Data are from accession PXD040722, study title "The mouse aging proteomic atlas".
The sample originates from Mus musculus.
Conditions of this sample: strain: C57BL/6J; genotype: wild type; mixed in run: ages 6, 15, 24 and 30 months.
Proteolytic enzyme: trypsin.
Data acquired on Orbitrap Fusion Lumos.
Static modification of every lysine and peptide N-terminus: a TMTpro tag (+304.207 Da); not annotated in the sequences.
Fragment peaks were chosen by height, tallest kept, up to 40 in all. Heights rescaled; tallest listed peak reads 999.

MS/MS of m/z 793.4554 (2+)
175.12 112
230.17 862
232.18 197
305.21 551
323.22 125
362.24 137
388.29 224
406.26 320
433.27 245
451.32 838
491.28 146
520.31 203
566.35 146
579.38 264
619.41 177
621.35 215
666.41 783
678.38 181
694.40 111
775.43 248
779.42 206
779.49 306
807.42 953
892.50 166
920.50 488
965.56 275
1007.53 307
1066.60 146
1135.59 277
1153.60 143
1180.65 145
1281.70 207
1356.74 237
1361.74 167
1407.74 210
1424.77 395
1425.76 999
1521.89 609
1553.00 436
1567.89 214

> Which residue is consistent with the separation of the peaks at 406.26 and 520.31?
The gap equals 114.05 and corresponds to asparagine (N), which has a residue mass of 114.04.

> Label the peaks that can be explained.
807.42 (b5); 451.32 (y1); 666.41 (y3); 305.21 (tag ion); 920.50 (b6); 406.26 (b1); 1007.53 (b7); 779.49 (y4); 1135.59 (b8); 965.56 (y6); 579.38 (y2); 621.35 (b3); 520.31 (b2); 678.38 (b4); 892.50 (a6); 1066.60 (y7); 1180.65 (y8)

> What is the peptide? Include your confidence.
{"TNTGEISQK": "99%"}

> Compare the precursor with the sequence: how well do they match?
The deviation from the calculated m/z of 793.4557 is -0.4 ppm.

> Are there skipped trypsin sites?
There are none.